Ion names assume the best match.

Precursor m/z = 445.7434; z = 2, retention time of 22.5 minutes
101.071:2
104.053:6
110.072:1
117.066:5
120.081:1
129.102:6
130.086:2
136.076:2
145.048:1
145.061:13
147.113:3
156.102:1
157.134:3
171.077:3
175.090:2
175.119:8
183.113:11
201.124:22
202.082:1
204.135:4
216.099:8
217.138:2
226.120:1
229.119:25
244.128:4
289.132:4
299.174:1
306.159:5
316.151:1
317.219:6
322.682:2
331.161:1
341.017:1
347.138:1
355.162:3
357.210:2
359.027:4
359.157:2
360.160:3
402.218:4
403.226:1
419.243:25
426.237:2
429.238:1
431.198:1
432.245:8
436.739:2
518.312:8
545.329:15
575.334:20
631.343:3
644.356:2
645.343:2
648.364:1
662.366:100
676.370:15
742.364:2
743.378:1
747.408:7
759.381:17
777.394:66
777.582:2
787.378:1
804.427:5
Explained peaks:
175.119,y1 +R
306.159,y2 +M
419.243,y3 +L
518.312,y4 +V
575.334,y5 +G
662.366,y6 +S
777.394,y7 +D
229.119,b2 +LD
316.151,b3 +S
289.132,y2-17
402.218,y3-17
644.356,y6-18
645.343,y6-17
322.682,y6-18^2+
759.381,y7-18
355.162,b4-18
201.124,a2
436.739,p-18^2+
117.066,int SG-28
145.061,int SG
226.120,int SGV-18
244.128,int SGV
359.157,int DSGV
104.053,immonium M
Proposed peptide: LDSGVLMR
Confidence: secure
Mods: none
Monoisotopic mass: 889.4691 Da
Error: +3.5 ppm
Matched intensity: 71%
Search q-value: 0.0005
Protein match: Glutamine--scyllo-inositol transaminase (Celly_3038, F0RDB3)
Location: 19-26
Organism: Cellulophaga lytica
Specificity: one end was not made by the enzyme

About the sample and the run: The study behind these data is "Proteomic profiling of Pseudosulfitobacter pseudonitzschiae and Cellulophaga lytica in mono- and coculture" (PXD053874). Species in the dataset: Cellulophaga lytica and Pseudosulfitobacter pseudonitzschiae. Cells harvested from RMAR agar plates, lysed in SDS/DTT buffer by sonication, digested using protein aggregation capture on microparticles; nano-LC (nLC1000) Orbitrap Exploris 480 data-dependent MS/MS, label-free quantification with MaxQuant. Experimental condition: material: cells from agar colonies; medium: RMAR agar (1.2% agar). Proteolysis was carried out with trypsin. Setup: Orbitrap Exploris 480, HCD.